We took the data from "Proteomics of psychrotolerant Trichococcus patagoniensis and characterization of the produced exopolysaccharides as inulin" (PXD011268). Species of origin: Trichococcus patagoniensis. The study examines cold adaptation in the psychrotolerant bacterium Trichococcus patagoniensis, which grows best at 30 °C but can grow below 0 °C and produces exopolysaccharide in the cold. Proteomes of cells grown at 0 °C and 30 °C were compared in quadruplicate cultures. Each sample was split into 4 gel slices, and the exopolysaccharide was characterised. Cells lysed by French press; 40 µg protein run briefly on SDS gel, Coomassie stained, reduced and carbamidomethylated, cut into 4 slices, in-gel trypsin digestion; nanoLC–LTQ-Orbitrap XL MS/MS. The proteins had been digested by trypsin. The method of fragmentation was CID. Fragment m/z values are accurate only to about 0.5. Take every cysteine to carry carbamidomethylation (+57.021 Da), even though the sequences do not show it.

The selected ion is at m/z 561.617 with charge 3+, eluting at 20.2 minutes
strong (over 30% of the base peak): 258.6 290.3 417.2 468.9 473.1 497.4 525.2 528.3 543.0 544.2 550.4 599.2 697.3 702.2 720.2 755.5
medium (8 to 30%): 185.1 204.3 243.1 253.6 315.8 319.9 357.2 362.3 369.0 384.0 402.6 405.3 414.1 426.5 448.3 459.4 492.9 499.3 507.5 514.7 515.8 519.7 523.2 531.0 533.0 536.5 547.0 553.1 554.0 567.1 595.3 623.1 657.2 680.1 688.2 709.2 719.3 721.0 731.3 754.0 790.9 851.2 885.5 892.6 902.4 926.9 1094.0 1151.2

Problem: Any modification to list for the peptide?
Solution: None to report.

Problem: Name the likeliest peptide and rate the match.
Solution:
1. DKELHDIIEGKDDR | 0.99

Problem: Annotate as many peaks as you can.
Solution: 290.3 y2, 405.3 y3, 417.2 y7++ or b7-H2O++, 426.5 b7++, 473.1 y8++, 531.0 y9++, 599.2 y10++, 697.3 b12++, 719.3 y6, 720.2 y12++

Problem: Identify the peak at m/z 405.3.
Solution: m/z 405.3 = y3; the last 3 residues (DDR), charge 1+.

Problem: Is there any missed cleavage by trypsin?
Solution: Yes: after K2 and K11 (2 in all).

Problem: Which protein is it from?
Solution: Phospho-2-dehydro-3-deoxyheptonate aldolase (C8U37_11281, A0A2T5IJ43), residues 33 to 46.

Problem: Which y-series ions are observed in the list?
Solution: y2, y3, y6, y8, y9, y10 and y12.